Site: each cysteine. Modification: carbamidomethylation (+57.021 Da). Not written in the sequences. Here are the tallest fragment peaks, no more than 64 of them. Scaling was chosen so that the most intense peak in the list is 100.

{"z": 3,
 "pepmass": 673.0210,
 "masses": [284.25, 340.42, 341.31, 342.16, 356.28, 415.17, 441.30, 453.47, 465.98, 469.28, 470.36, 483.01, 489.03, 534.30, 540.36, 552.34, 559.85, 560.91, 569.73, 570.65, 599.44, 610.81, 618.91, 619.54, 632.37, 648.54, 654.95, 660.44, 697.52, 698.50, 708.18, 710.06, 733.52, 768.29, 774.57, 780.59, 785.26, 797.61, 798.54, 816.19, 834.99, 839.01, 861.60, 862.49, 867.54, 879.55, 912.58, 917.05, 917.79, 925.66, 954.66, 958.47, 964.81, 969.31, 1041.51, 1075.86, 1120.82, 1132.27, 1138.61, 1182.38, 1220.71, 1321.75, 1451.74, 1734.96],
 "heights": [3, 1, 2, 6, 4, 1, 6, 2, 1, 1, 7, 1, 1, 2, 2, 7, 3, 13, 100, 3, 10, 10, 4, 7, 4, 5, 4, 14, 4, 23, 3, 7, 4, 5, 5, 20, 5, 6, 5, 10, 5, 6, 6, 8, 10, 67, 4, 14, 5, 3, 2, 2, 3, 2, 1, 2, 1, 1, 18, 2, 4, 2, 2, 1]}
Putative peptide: QNLPVLDVPEDVVEEGVR(+10)
Match probability: 99%
Modifications: a heavy SILAC label on R18
Formula: C81[13C]6H143N19[15N]4O31
Calculated mass: 2016.0403 Da
Error: +0.4 ppm
Intensity explained: 75%
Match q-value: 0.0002
Residues the ladder does not order: Q1-L3, P4-V5, L6-D7
Fragment matches:
284.25 → y2
341.31 → y3
356.28 → b3
470.36 → y4
552.34 → b5
560.91 → y10-H2O++
569.73 → y10++
599.44 → y5
619.54 → y11++
648.54 → b6-NH3
660.44 → b12++
698.50 → y6
710.06 → b13++
733.52 → y13++
780.59 → b7
797.61 → y7
839.01 → b15++
861.60 → b8-H2O
862.49 → b8-NH3
867.54 → b16++
879.55 → b8
912.58 → y8
917.05 → b17++
1041.51 → y9
1138.61 → y10
1220.71 → b11

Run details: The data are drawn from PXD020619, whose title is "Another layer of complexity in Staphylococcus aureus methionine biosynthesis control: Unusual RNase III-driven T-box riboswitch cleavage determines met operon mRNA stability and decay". Sample origin: Staphylococcus aureus subsp. aureus str. Newman. Experimental condition: strain: Newman; material: cells; medium: chemically defined medium without methionine; treatment: methionine addition after methionine deprivation; dose: 10 mM methionine. Cleavage enzyme: trypsin. The fragment scans are low resolution (about ±0.5 m/z).